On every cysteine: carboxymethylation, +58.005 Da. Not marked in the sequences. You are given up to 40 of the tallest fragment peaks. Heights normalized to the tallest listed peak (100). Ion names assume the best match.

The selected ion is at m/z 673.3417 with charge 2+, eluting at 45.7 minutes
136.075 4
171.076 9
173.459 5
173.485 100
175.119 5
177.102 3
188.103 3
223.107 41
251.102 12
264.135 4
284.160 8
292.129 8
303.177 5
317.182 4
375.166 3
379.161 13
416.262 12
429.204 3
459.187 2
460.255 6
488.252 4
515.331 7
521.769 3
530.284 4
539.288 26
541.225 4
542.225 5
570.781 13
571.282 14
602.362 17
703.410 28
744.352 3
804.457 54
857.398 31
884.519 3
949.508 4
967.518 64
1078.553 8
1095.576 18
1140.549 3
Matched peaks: 175.12 = y1+, 303.18 = y2+, 416.26 = y3+, 515.33 = y4+, 602.36 = y5+, 703.41 = y6+, 804.46 = y7+, 967.52 = y8+, 1095.58 = y9+, 251.10 = b2+, 379.16 = b3+, 542.23 = b4+, 949.51 = y8-H2O+, 1078.55 = y9-NH3+, 539.29 = y9-H2O++, 223.11 = a2+, 264.14 = internal YQ-CO, 292.13 = internal YQ, 136.08 = Imm-Y
Peptide matches:
#1 SYQYTTSVLQR (99%)
Modified residues: none; Share of listed intensity explained: 60%; Bonds covered: 9 of 10; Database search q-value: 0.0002; Stretches of unproven order: S1-Y2

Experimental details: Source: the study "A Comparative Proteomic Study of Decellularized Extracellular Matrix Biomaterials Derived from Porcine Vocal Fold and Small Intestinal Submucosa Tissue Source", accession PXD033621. The sample comes from Sus scrofa. The study compares the proteomes of decellularized extracellular matrix (dECM) biomaterials from two porcine tissue sources. Native vocal fold tissue, vocal fold dECM, and a commercial small intestinal submucosa dECM were each analysed in six runs. Sample details: material: small intestinal submucosa; treatment: decellularized (commercial). The enzyme used for digestion was trypsin. The instrument was Orbitrap Fusion.